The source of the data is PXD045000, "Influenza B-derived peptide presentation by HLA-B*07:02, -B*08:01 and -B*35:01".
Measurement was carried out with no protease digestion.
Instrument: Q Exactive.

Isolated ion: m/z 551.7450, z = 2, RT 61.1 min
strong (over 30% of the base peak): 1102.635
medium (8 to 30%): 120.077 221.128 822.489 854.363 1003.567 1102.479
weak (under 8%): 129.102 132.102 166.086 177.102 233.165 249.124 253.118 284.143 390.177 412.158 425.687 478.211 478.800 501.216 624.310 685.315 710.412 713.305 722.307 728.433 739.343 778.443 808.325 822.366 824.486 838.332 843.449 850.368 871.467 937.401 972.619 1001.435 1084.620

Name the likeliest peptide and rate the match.
TFDTTFSHF
Probability: 85%
Alternatives: TFDTTFHSF (confidence 15%)
These differ by one swap of neighbours.

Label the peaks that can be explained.
y1	166.086
y3	390.177
y6	739.343
y7	854.363
y8	1001.435
y8^2	501.216
b2	249.124
b6	713.305
b8	937.401
a2	221.128
a6	685.315
p	1102.479

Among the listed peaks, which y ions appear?
y1, y3, y6, y7 and y8.